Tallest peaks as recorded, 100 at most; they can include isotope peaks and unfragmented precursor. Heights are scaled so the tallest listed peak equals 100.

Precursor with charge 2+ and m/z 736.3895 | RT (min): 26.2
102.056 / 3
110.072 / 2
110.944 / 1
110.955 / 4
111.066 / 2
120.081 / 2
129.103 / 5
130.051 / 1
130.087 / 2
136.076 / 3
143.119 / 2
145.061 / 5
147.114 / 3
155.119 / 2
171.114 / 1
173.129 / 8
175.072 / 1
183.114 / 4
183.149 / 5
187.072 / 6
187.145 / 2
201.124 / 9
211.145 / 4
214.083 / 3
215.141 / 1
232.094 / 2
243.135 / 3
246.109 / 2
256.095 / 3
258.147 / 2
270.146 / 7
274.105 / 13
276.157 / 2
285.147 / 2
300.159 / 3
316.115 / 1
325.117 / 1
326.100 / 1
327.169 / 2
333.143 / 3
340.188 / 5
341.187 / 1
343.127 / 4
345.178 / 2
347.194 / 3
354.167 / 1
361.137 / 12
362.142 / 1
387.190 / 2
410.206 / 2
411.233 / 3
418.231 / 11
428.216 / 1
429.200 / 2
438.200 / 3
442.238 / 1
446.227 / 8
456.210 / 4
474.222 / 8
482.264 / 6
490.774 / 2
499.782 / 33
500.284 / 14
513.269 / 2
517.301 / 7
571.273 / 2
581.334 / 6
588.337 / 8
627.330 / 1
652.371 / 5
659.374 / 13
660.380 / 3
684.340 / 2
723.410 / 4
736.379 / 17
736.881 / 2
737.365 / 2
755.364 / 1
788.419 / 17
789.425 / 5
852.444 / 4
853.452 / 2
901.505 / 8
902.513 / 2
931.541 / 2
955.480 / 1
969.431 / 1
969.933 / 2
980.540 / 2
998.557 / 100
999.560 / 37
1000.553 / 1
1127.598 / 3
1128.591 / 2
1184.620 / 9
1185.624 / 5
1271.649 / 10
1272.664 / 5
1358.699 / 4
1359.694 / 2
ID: LSSGEPLEAAVAAEK 0.99
Calculated mass: 1470.7566 Da | Mass error: +5.3 ppm | Share of listed intensity explained: 81% | Cleavages seen: 13 of 14 | Stretches of unproven order: L1-S2
Fragment assignments:
| m/z | ion |
|---|---|
| 102.06 | immonium E |
| 129.10 | y1-H2O |
| 130.09 | y1-NH3 |
| 143.12 | AV-CO internal |
| 145.06 | SG internal |
| 147.11 | y1 |
| 171.11 | AV internal |
| 173.13 | a2 |
| 175.07 | SS internal |
| 183.11 | b2-H2O |
| 183.15 | PL-CO internal |
| 187.07 | GE internal |
| 201.12 | b2 |
| 211.15 | PL internal |
| 214.08 | SSG-H2O internal |
| 215.14 | LE-CO internal |
| 232.09 | SSG internal |
| 243.14 | LE internal |
| 256.10 | SGE-H2O internal |
| 258.15 | y2-H2O |
| 270.15 | b3-H2O |
| 274.11 | SGE internal |
| 276.16 | y2 |
| 327.17 | b4-H2O |
| 340.19 | EPL internal |
| 345.18 | b4 |
| 347.19 | y3 |
| 361.14 | SSGE internal |
| 362.14 | SSGE internal isotope |
| 418.23 | y4 |
| 446.23 | a5 |
| 456.21 | b5-H2O |
| 474.22 | b5 |
| 482.26 | PLEAA internal |
| 490.77 | y10-H2O 2+ |
| 499.78 | y10 2+ |
| 500.28 | y10 2+ isotope |
| 517.30 | y5 |
| 571.27 | b6 |
| 581.33 | PLEAAV internal |
| 588.34 | y6 |
| 627.33 | y13-H2O 2+ |
| 659.37 | y7 |
| 660.38 | y7 isotope |
| 788.42 | y8 |
| 789.43 | y8 isotope |
| 901.51 | y9 |
| 902.51 | y9 isotope |
| 955.48 | b10 |
| 980.54 | y10-H2O |
| 998.56 | y10 |
| 999.56 | y10 isotope |
| 1127.60 | y11 |
| 1184.62 | y12 |
| 1185.62 | y12 isotope |
| 1271.65 | y13 |
| 1272.66 | y13 isotope |

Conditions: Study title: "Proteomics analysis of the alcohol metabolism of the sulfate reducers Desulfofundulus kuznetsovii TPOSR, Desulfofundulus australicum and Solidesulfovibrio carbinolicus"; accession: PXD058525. Experimental condition: material: cells; genotype: wild type; treatment: electron donor: methanol; dose: 20 mM; medium: sulfate basal medium with cobalt and vitamin B12; time: mid-exponential phase. The peptides come from proteins digested with trypsin. Run on Orbitrap Exploris 480, fragmented with HCD.